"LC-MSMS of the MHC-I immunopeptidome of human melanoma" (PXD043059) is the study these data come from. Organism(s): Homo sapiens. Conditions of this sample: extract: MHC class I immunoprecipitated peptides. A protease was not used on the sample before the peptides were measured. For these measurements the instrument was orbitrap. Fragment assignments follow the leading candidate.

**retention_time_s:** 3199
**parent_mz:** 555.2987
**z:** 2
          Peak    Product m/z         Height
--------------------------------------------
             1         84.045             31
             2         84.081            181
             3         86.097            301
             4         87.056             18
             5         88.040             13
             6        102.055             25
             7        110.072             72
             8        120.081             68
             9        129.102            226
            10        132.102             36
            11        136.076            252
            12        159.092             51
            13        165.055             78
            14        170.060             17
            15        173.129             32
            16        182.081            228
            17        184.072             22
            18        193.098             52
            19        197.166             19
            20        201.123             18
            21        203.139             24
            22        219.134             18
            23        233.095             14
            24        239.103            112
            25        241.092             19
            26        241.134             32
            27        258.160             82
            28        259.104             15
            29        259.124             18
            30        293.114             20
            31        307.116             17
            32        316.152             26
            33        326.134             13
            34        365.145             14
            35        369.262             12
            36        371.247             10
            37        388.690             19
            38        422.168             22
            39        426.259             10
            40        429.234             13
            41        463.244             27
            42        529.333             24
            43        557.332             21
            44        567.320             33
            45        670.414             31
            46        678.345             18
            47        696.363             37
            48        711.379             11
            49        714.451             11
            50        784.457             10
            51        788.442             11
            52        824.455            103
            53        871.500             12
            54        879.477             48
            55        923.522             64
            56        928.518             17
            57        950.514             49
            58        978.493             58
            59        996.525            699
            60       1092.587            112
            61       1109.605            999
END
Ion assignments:
84.045	E-H2O immonium
84.081	K-NH3 immonium
86.097	L/I immonium
102.055	E immonium
136.076	Y immonium
182.081	y1
239.103	y2
259.104	internal GGSG
316.152	internal SEV
326.134	y3
365.145	y4-H2O
422.168	y5-H2O
429.234	internal ISEV
529.333	a5
557.332	b5
670.414	b6
784.457	b8
871.500	b9
928.518	b10
Sequence: KISEVLGGSGY
Match confidence: secure
Error: +5.8 ppm
Bonds covered: 5 of 10
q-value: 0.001
Protein match: Protein EFR3 homolog B (EFR3B, Q9Y2G0)
Position in protein: 659-669
Protein's organism: Homo sapiens
Measured neutral mass: 1108.583 Da
Residues whose order the peaks leave open: K1-V5